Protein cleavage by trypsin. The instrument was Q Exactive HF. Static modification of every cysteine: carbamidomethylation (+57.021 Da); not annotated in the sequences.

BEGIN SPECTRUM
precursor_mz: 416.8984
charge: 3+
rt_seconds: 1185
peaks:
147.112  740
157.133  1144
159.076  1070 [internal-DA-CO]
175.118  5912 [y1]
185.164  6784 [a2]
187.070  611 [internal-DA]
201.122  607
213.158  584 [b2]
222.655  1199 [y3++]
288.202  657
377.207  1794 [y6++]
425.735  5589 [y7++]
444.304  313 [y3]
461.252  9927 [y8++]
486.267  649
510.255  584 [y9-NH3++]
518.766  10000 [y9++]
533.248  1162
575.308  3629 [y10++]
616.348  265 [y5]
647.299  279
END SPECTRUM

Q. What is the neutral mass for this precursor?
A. Taking the proton mass 1.00728 off the m/z and then multiplying by 3 gives 1247.673 Da.

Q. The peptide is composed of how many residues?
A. 11 residues in total.

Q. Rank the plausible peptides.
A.
#1 VLDAPHGDLRR, confident, 99%

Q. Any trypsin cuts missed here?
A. 1; cleavage was missed after R10.

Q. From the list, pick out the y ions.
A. y1, y3, y5, y6, y7, y8, y9 and y10.

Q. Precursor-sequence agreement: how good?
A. Calculated m/z 416.8984 implies an error of -0.1 ppm.